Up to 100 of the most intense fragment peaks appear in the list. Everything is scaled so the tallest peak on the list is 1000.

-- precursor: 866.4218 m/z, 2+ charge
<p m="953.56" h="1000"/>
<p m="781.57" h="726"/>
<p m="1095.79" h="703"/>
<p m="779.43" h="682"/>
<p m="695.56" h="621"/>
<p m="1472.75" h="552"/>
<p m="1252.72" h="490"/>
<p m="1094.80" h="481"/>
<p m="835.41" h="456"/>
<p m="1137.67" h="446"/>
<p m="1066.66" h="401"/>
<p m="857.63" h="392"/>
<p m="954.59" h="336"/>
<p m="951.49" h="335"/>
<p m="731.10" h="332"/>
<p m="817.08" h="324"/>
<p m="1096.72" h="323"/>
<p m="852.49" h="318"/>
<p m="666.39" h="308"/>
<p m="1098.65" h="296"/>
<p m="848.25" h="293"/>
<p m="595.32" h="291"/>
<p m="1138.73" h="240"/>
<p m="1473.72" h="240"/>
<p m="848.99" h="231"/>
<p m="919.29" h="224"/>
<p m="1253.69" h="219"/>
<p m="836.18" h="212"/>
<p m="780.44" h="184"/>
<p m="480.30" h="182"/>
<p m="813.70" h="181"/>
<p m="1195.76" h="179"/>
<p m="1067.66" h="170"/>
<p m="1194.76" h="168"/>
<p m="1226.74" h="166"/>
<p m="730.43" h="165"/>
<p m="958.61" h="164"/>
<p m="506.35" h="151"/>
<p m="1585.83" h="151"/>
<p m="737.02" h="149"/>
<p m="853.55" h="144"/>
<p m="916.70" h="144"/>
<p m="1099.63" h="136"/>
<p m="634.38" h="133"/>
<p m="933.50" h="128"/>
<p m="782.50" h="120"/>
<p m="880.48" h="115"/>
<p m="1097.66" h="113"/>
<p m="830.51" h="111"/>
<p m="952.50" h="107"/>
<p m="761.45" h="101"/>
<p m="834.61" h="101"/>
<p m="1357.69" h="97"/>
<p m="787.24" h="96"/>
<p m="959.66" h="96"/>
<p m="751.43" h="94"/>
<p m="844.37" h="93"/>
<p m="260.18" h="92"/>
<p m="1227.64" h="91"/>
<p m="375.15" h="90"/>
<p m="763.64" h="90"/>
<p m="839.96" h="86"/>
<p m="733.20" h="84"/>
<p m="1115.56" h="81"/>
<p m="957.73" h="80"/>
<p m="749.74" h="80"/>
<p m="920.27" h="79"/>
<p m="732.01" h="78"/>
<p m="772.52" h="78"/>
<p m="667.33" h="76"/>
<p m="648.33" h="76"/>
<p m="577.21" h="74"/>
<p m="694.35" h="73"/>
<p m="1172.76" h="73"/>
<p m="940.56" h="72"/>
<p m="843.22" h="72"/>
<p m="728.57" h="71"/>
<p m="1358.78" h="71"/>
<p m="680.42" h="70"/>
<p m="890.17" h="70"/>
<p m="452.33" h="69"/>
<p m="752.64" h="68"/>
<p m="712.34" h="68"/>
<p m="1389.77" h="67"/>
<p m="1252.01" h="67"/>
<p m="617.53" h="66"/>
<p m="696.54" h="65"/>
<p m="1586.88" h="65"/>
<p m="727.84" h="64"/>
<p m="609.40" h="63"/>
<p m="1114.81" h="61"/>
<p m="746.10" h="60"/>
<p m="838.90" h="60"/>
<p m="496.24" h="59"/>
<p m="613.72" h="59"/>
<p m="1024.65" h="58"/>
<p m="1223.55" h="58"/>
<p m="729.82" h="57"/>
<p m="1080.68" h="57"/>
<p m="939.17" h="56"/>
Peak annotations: 260.18 = y2 | 452.33 = a5 | 480.30 = b5 | 506.35 = y4 | 577.21 = b6-18 | 595.32 = b6 | 617.53 = y5-17 | 634.38 = y5 | 648.33 = b7-18 | 666.39 = b7 | 667.33 = b7 isotope | 695.56 = y12^2+ | 737.02 = b14^2+ | 751.43 = a8 | 761.45 = b8-18 | 772.52 = y14-18^2+ | 779.43 = b8 | 780.44 = b8 isotope | 781.57 = y6 or y14^2+ | 817.08 = y15^2+ | 852.49 = y7 | 853.55 = y7 isotope | 857.63 = p-18^2+ | 880.48 = b9 | 933.50 = b10-18 | 951.49 = b10 | 952.50 = b10 isotope | 953.56 = y8 | 954.59 = y8 isotope | 1066.66 = y9 | 1067.66 = y9 isotope | 1080.68 = b11-18 | 1098.65 = b11 | 1099.63 = b11 isotope | 1137.67 = y10 | 1138.73 = y10 isotope | 1226.74 = b12 | 1227.64 = b12 isotope | 1252.72 = y11 | 1253.69 = y11 isotope | 1357.69 = b13 | 1358.78 = b13 isotope | 1389.77 = y12 | 1472.75 = b14 | 1473.72 = b14 isotope | 1585.83 = b15 | 1586.88 = b15 isotope
Peptide matches:
  VAGDHDAITAFQMDIK (99%)
Modified residues: none
Chemical formula: C75H118N20O25S
Calculated monoisotopic mass: 1730.8298 Da
Error: -0.4 ppm
Bond coverage: 13 of 15
Observed mass: 1730.829 Da

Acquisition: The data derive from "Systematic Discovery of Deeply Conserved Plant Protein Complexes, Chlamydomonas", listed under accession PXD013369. The origin of the sample is Chlamydomonas reinhardtii. Native lysis (liquid N2 grinding, freeze-thaw, NP40 buffer, sonication) or CelLytic PN nuclear extraction; SEC (BioSep-SEC-s4000) or mixed-bed ion exchange (PolyWAX-PolyWAX-PolyCAT); trypsin digestion (SP3 or in solution); C18 desalting; 75 min topspeed CID LC-MS/MS on Orbitrap Fusion or Fusion Lumos. Conditions of this sample: run type: fraction series; strain: UTEX 2337 (cell wall-less); material: whole cells; extract: nuclear extract (CelLytic PN kit); method: size exclusion fractionation (BioSep-SEC-s4000), Orbitrap Fusion; fraction: 27. The digest was prepared with trypsin. Fragment m/z values are accurate only to about 0.5.